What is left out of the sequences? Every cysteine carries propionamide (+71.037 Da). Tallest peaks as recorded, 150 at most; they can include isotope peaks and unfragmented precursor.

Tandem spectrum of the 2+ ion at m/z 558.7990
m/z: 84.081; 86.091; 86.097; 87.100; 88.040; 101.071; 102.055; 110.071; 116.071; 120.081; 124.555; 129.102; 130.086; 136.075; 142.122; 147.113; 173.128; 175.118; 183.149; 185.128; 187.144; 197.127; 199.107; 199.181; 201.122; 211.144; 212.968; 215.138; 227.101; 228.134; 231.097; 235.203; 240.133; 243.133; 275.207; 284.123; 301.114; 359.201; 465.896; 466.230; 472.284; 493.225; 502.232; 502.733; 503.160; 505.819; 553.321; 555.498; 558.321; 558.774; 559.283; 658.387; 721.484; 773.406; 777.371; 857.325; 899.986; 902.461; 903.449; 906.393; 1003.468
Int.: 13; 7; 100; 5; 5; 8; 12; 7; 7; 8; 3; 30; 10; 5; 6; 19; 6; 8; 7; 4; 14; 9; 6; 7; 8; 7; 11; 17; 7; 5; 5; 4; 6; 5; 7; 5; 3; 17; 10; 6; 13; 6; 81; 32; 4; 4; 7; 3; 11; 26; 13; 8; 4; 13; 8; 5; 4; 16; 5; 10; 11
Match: LTEDSVLPSR (confident)
Modified residues: none | Molecular formula: C47H81N13O18 | Monoisotopic mass: 1115.5823 Da | Precursor error: +1.1 ppm | Bond coverage: 6 of 9 | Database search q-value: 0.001 | Precursor neutral mass: 1115.583 Da | Order not shown by the fragments: L1-T2, S5-V6, P8-S9
Peaks accounted for:
175.118  y1
359.201  y3
472.284  y4
658.387  y6
773.406  y7
902.461  y8
215.138  b2
197.127  b2-H2O
187.144  a2
86.097  imm L/I
88.040  imm D
102.055  imm E
87.100  imm L/I isotope

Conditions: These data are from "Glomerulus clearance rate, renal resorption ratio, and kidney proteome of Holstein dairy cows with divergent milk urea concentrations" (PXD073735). Sample from Bos taurus. Experimental condition: strain: German Holstein; material: kidney cortex and medulla; medium: total mixed ration, 15% crude protein. The digesting enzyme was trypsin. The instrument was Q Exactive HF.